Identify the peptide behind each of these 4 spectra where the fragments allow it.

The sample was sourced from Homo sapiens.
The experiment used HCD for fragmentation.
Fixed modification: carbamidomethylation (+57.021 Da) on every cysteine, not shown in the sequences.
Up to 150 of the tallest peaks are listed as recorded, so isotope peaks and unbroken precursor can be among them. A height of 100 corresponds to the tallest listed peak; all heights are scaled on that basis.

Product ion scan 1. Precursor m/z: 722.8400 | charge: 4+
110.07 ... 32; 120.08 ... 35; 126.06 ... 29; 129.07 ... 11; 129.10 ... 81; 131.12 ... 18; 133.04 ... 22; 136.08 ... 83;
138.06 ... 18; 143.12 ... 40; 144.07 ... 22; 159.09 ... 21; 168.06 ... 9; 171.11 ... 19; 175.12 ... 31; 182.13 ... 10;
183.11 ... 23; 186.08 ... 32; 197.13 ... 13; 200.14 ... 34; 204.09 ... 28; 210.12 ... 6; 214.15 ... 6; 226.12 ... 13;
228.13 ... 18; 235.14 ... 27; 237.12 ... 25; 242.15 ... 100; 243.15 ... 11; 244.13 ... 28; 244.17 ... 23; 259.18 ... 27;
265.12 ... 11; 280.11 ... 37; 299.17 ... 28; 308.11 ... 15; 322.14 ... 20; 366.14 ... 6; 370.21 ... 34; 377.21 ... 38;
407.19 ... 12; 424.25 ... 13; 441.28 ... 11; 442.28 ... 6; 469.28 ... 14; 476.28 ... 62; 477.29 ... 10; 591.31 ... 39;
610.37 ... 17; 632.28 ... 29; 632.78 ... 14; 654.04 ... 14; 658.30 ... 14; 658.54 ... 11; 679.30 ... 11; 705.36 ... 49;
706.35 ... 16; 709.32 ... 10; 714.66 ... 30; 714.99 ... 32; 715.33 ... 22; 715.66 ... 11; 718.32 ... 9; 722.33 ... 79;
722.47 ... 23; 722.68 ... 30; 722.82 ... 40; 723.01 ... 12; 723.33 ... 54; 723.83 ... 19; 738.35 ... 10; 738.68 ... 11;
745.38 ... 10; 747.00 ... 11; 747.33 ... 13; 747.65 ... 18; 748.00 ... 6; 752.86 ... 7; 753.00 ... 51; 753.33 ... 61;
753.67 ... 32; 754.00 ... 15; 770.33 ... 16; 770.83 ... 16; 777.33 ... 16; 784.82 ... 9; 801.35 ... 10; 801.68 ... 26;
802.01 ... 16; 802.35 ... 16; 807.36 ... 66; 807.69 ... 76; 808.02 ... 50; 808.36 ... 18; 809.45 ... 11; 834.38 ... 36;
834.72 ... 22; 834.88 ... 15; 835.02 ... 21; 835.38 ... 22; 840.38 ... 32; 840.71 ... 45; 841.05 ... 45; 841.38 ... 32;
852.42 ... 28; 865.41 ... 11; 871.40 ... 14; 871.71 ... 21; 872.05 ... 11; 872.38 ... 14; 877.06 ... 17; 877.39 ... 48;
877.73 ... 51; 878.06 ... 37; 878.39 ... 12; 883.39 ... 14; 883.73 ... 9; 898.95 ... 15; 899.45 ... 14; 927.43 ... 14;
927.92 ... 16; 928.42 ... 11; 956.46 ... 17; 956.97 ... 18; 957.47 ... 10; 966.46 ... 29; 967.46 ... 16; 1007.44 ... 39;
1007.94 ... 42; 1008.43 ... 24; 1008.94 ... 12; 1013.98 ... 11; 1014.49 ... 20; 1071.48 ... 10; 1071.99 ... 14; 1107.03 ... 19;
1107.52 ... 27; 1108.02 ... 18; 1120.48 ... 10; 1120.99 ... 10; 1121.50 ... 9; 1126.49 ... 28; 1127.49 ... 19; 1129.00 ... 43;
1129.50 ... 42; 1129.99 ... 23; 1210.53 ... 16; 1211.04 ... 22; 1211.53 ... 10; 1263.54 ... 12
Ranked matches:
- AGLQVYN[Deamidated]KCWKFEHCNFNDVTTR (confidence 70%)
- AGLQVYNKCWKFEHCNFNDVTTR at M+1 (confidence 25%)
The extra dalton could be deamidation or an isotope peak.
Matched peaks for the first candidate:
immonium H: 110.07
immonium F: 120.08
b2: 129.07
immonium C(cam): 133.04
immonium Y: 136.08
int(GL-CO): 143.12
immonium W: 159.09
int(GL): 171.11
y1: 175.12
int(QV-CO): 200.14
a3: 214.15
int(QV): 228.13
b3: 242.15
b3 13C: 243.15
int(N[Deamidated]K): 244.13
int(GLQ): 299.17
b4: 370.21
y3: 377.21
int(YN[Deamidated]K): 407.19
a5: 441.28
b5: 469.28
y4: 476.28
y4 13C: 477.29
y5: 591.31
y10 2+: 632.28
y10 2+ 13C: 632.78
y6: 705.36
y16 3+: 714.66
y16 3+ 13C: 714.99
y16 3+ 13C2: 715.33
y16 3+ 13C3: 715.66
parent-H2O 4+: 718.32
y17 3+: 753.00
y17 3+ 13C: 753.33
y17 3+ 13C2: 753.67
y17 3+ 13C3: 754.00
y12 2+: 770.33
y12 2+ 13C: 770.83
y18 3+: 807.36
y18 3+ 13C: 807.69
y18 3+ 13C2: 808.02
y18 3+ 13C3: 808.36
y13 2+: 834.38
y13 2+ 13C: 834.88
y13 2+ 13C2: 835.38
y19 3+: 840.38
y19 3+ 13C: 840.71
y19 3+ 13C2: 841.05
y19 3+ 13C3: 841.38
y7: 852.42
b21 3+: 871.71
b21 3+ 13C: 872.05
b21 3+ 13C2: 872.38
y14 2+: 927.43
y8: 966.46
y8 13C: 967.46
y15 2+: 1007.44
y15 2+ 13C: 1007.94
y15 2+ 13C2: 1008.43
y15 2+ 13C3: 1008.94
y16 2+: 1071.48
y16 2+ 13C: 1071.99
y17-NH3 2+: 1120.48
y17-NH3 2+ 13C: 1120.99
y17-NH3 2+ 13C2: 1121.50
y9: 1126.49
y9 13C: 1127.49
y17 2+: 1129.00
y17 2+ 13C: 1129.50
y18 2+: 1210.53
y18 2+ 13C: 1211.04
y18 2+ 13C2: 1211.53
y10: 1263.54

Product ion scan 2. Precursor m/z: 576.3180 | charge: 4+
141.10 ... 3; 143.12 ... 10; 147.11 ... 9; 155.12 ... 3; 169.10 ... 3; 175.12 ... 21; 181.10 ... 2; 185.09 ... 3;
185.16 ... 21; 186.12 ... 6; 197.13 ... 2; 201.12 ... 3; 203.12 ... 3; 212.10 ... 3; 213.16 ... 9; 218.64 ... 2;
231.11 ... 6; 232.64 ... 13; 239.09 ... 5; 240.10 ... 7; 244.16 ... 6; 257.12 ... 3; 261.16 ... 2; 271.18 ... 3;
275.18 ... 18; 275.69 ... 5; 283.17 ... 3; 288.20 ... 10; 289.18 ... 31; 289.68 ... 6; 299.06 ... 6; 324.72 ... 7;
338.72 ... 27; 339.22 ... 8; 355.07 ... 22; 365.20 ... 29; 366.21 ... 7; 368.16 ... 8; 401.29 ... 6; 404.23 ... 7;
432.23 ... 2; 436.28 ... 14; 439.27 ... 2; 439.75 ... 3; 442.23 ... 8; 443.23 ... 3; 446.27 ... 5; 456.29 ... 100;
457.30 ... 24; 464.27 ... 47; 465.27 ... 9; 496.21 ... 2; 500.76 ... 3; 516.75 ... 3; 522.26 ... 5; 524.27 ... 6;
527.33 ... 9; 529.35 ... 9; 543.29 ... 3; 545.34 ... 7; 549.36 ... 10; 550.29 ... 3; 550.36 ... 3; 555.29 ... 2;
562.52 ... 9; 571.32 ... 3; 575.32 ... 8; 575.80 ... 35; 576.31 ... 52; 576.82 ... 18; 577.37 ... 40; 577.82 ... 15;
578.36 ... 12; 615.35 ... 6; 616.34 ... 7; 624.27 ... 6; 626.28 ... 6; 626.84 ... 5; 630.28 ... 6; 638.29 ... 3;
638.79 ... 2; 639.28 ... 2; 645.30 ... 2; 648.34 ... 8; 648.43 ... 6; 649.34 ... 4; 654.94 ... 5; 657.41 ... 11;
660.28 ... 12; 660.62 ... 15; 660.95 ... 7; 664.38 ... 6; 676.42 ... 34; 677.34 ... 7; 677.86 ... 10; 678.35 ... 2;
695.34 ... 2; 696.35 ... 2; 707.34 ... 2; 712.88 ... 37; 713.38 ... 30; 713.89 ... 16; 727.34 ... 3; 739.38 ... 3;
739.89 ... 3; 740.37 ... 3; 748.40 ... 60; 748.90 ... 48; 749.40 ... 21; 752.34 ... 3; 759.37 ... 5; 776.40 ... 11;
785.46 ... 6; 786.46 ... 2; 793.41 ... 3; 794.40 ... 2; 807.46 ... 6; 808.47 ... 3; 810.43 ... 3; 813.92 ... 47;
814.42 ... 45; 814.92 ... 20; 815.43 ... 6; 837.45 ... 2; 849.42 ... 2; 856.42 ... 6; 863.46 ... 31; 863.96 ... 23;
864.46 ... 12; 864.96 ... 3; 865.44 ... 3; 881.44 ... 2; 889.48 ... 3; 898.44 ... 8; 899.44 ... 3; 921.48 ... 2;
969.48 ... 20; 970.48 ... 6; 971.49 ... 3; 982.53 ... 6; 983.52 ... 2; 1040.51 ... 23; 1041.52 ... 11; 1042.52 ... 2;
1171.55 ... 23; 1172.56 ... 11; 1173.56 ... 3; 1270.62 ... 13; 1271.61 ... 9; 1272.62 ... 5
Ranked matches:
- RAHVIVMAATNRPNSIDPALR (confidence 99%)
Calculated mass: 2301.2488 Da | Cleavages seen: 12 of 20
Matched peaks:
int(PA-CO): 141.10
int(PA): 169.10
y1: 175.12
int(VI-CO): 185.16
int(SI): 201.12
int(PN): 212.10
int(VI): 213.16
b4 2+: 232.64
y2-NH3: 271.18
y2: 288.20
b5 2+: 289.18
b5 2+ 13C: 289.68
b6 2+: 338.72
b6 2+ 13C: 339.22
b3: 365.20
b3 13C: 366.21
b7 2+: 404.23
a4: 436.28
y4-NH3: 439.27
b8 2+: 439.75
y4: 456.29
y4 13C: 457.30
b4: 464.27
b4 13C: 465.27
y5: 571.32
y11 2+: 626.84
a6: 648.43
b6: 676.42
y13 2+: 712.88
y13 2+ 13C: 713.38
y13 2+ 13C2: 713.89
y14-NH3 2+: 739.89
y14 2+: 748.40
y14 2+ 13C: 748.90
y14 2+ 13C2: 749.40
b7: 807.46
b7 13C: 808.47
y15 2+: 813.92
y15 2+ 13C: 814.42
y15 2+ 13C2: 814.92
y15 2+ 13C3: 815.43
y16 2+: 863.46
y16 2+ 13C: 863.96
y16 2+ 13C2: 864.46
y16 2+ 13C3: 864.96
y9: 982.53

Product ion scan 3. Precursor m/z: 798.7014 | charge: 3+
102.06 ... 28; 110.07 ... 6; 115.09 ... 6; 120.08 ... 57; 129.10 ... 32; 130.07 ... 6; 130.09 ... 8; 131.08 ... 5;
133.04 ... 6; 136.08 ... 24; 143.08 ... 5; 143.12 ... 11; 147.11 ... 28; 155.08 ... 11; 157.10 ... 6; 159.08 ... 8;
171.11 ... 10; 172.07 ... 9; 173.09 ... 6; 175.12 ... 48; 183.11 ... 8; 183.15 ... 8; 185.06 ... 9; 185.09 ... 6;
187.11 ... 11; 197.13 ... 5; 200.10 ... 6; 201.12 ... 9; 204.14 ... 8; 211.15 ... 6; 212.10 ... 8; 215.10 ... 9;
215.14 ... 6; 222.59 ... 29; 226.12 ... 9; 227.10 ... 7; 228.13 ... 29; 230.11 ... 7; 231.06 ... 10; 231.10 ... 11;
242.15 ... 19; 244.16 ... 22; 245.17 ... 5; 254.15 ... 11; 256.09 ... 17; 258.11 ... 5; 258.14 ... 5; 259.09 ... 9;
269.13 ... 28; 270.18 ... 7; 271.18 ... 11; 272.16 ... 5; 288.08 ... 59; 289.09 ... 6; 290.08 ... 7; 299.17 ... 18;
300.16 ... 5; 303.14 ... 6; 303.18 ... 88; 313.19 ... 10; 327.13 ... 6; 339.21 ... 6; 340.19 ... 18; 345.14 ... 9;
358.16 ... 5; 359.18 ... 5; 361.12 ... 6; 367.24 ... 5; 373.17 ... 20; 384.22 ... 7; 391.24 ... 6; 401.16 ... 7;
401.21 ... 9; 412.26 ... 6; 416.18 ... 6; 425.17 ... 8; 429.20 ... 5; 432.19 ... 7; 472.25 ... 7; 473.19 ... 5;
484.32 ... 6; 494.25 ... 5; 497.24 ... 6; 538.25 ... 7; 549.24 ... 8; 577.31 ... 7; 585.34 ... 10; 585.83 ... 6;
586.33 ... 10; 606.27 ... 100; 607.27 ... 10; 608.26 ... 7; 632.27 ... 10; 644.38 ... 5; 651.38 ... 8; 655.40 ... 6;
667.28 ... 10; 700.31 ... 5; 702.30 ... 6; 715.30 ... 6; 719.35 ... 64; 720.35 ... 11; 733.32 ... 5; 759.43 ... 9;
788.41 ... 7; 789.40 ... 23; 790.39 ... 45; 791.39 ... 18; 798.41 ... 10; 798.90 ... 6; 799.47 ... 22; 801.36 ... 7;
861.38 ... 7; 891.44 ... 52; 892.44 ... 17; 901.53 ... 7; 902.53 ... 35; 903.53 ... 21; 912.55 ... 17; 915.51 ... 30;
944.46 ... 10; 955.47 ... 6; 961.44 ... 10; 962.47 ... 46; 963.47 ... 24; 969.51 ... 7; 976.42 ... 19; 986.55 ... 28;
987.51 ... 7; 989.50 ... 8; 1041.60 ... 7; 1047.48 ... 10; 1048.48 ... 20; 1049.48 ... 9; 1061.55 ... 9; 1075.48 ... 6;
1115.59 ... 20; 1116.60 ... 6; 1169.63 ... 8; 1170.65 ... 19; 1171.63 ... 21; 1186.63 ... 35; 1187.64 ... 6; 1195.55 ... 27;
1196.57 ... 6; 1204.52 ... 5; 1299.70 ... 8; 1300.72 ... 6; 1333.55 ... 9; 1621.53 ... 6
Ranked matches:
- SALCEATGADVEEVATAIGMDQR (confidence 99%)
Calculated mass: 2393.0839 Da | Cleavages seen: 17 of 22
Matched peaks:
immonium E: 102.06
a2: 131.08
immonium C(cam): 133.04
b2: 159.08
y1: 175.12
int(ATG-H2O): 212.10
int(ATG): 230.11
int(AIG): 242.15
a3: 244.16
a3 13C: 245.17
b3-H2O: 254.15
b3: 272.16
int(EVA): 300.16
y2: 303.18
int(TGAD): 345.14
int(CEA): 361.12
int(EEVA): 429.20
b4: 432.19
int(DVEE): 473.19
y4: 549.24
y5: 606.27
y5 13C: 607.27
b6: 632.27
b7-H2O: 715.30
y6: 719.35
y6 13C: 720.35
b7: 733.32
y7: 790.39
y7 13C: 791.39
b9: 861.38
y8: 891.44
y8 13C: 892.44
y9-H2O: 944.46
y9: 962.47
a11: 1047.48
y10: 1061.55
b11: 1075.48
b12: 1204.52

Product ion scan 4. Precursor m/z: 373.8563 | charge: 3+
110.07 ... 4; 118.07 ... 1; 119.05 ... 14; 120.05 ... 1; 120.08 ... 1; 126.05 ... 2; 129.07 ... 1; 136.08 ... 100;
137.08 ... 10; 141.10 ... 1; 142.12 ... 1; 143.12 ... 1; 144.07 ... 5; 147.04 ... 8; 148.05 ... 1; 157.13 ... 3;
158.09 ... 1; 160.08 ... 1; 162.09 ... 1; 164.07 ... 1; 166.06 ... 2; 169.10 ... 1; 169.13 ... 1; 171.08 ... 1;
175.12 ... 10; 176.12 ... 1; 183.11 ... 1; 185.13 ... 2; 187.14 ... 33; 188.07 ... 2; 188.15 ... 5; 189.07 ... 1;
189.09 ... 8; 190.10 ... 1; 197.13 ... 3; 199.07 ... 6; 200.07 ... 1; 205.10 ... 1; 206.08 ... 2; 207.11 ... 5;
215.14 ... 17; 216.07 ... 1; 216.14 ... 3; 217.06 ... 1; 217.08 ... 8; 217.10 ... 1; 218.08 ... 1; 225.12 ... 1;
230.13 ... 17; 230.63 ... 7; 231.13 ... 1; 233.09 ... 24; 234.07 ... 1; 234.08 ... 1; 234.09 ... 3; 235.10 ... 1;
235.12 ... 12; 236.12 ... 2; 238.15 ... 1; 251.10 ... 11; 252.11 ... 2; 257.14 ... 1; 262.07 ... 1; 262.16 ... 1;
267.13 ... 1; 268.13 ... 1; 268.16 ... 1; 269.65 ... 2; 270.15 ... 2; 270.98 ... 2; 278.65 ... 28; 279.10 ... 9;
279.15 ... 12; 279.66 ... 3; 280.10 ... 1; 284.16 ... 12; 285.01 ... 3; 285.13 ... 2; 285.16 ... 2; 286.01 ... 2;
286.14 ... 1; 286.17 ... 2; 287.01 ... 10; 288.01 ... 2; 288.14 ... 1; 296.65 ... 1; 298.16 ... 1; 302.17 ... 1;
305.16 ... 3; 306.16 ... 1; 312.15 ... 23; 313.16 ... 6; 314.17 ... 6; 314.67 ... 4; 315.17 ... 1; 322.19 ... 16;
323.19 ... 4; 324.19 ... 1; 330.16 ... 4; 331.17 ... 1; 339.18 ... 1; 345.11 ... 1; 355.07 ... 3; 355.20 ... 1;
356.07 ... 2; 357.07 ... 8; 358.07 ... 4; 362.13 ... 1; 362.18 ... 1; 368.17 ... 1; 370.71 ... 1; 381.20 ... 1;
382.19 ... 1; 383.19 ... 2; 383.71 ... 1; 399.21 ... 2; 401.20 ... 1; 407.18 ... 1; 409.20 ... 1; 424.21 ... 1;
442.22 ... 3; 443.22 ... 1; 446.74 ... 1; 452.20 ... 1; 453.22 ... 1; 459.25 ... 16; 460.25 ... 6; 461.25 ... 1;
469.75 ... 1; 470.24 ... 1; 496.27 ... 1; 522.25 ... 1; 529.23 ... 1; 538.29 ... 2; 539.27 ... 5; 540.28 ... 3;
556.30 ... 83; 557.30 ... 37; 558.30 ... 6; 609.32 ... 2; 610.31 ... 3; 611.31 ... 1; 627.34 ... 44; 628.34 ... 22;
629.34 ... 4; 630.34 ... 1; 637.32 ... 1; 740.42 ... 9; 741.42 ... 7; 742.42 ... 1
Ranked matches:
- YDTLAPHFR (confidence 99%)
Calculated mass: 1118.5509 Da | Cleavages seen: 7 of 8
Matched peaks:
immonium H: 110.07
immonium F: 120.08
immonium Y: 136.08
immonium Y 13C: 137.08
int(AP-CO): 141.10
int(LA-CO): 157.13
y1-NH3: 158.09
int(AP): 169.10
y1: 175.12
y1 13C: 176.12
int(LA): 185.13
int(TL-CO): 187.14
int(TL-CO) 13C: 188.15
int(DT-CO): 189.09
int(TL-H2O): 197.13
int(DT-H2O): 199.07
int(DT-H2O) 13C: 200.07
int(TL): 215.14
int(TL) 13C: 216.14
int(DT): 217.08
int(DT) 13C: 218.08
y3 2+: 230.13
y3 2+ 13C: 230.63
y3 2+ 13C2: 231.13
int(PH): 235.12
int(PH) 13C: 236.12
a2: 251.10
a2 13C: 252.11
int(HF-CO): 257.14
int(TLA-H2O): 268.16
y4 2+: 278.65
b2: 279.10
y4 2+ 13C: 279.15
y4 2+ 13C2: 279.66
b2 13C: 280.10
int(HF): 285.13
int(HF) 13C: 286.14
int(TLA): 286.17
y2-NH3: 305.16
int(DTL-H2O): 312.15
int(DTL-H2O) 13C: 313.16
y5 2+: 314.17
y5 2+ 13C: 314.67
y5 2+ 13C2: 315.17
y2: 322.19
y2 13C: 323.19
y2 13C2: 324.19
int(DTL): 330.16
int(DTL) 13C: 331.17
b3-H2O: 362.13
y6 2+: 370.71
int(PHF): 382.19
y3-NH3: 442.22
y3-NH3 13C: 443.22
int(APHF): 453.22
y3: 459.25
y3 13C: 460.25
y3 13C2: 461.25
y8-H2O 2+: 469.75
y8-NH3 2+: 470.24
y4-H2O: 538.29
y4-NH3: 539.27
y4-NH3 13C: 540.28
y4: 556.30
y4 13C: 557.30
y4 13C2: 558.30
y5-NH3: 610.31
y5: 627.34
y5 13C: 628.34
y5 13C2: 629.34
y5 13C3: 630.34
y6: 740.42
y6 13C: 741.42
y6 13C2: 742.42